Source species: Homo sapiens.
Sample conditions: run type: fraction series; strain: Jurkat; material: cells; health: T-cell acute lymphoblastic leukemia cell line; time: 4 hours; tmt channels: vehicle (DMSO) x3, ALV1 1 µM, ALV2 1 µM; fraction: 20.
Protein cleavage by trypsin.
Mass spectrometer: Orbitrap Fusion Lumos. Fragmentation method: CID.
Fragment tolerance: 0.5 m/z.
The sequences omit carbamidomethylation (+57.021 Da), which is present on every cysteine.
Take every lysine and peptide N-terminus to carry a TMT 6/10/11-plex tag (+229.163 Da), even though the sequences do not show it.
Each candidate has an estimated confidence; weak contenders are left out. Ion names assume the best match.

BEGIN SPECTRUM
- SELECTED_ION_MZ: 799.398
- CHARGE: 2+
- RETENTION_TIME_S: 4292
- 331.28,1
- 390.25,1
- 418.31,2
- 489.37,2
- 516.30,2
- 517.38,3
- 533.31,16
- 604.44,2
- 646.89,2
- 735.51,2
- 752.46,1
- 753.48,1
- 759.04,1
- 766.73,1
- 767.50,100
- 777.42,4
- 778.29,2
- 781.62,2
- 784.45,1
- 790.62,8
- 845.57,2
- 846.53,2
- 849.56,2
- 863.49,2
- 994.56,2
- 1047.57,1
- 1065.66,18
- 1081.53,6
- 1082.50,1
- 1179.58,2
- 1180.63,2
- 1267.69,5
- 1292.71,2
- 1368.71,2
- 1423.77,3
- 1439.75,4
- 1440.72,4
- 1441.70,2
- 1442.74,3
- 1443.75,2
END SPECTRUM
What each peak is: [(533.31, "y4"), (1081.53, "y9"), (1180.63, "y10 +V"), (1267.69, "y11 +S"), (331.28, "b1 +T"), (418.31, "b2 +S"), (517.38, "b3 +V"), (604.44, "b4 +S"), (735.51, "b5 +M"), (1065.66, "b8 +NTD"), (1179.58, "b9 +N"), (1292.71, "b10 +L"), (1423.77, "b11 +M"), (1047.57, "b8-H2O"), (489.37, "a3"), (790.62, "prec-H2O²⁺"), (1082.50, "y9 13C")]
Top candidate: TSVSMNTDNLMR
ID confidence: 0.99
Elemental formula: C61[13C]4H113N18[15N]O23S2 | Calculated mass: 1596.7803 Da | Cleavages seen: 9 of 11 | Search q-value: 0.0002 | From protein: DNA-directed RNA polymerase I subunit RPA2 (POLR1B, Q9H9Y6) | Protein positions: 407-418 | Protein's organism: Homo sapiens | Order not shown by the fragments: N6-D8